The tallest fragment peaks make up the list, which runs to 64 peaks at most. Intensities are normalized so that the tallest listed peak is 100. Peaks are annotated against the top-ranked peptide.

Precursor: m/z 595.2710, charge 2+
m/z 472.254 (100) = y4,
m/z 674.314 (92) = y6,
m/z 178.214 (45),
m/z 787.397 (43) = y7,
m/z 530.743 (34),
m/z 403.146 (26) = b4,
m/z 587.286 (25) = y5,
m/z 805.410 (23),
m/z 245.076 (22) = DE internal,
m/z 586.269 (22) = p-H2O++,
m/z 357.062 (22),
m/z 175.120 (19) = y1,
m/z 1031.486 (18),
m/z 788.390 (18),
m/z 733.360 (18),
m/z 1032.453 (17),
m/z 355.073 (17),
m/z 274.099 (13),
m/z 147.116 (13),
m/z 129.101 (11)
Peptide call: ASDEISDPEAR
Reliability: 99%
Competing matches: none
Mods: none | Molecular formula: C47H76N14O22 | Precursor error: +1.3 ppm | Intensity explained: 58% | Bond coverage: 5 of 10 | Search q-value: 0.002 | Order taken from the database: A1-E4, P8-A10

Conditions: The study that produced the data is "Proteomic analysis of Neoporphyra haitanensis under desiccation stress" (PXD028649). Sample: Pyropia haitanensis. Conditions of this sample: material: thalli; treatment: hydrated (control). Peptides were produced with trypsin as the protease. Recorded with HCD fragmentation (instrument: Orbitrap Fusion Lumos).